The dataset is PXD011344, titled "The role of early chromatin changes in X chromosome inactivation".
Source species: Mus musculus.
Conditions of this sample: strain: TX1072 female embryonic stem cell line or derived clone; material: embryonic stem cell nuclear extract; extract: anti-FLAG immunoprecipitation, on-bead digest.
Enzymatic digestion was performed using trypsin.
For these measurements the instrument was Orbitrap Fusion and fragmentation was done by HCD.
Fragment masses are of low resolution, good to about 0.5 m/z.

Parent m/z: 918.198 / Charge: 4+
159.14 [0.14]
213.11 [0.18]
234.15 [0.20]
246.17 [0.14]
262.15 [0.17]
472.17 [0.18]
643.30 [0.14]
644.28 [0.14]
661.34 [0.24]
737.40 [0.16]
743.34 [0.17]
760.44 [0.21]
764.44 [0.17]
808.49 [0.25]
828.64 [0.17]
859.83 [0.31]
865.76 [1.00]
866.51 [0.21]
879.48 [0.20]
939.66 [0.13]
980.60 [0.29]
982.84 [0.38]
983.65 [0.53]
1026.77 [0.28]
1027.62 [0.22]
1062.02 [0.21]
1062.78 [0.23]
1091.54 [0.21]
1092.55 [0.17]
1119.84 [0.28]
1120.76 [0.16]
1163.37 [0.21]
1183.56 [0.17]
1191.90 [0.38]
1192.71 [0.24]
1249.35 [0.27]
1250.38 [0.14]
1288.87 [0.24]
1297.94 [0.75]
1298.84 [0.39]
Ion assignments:
246.17	y2 +VK
764.44	y6
1091.54	y9 +AQQ
828.64	y14(2+)
982.84	y17(2+) +PLV
1026.77	y18(2+) +S
1062.02	y19(2+) +A
1119.84	y20(2+) +D
1163.37	y21(2+) +S
1191.90	y22(2+) +G
1249.35	y23(2+) +D
1297.94	y24(2+) +P
865.76	y24(3+)
262.15	b2 +NF
661.34	b6
760.44	b7 +V
643.30	b6-18
743.34	b7-17
234.15	a2
1092.55	y9 13C
Interpretation: NFTQGLVEDAPDGSDASPLVHQAEVAQQEFLEVK as its M+1 isotope (80%); alternatively none of these (20%)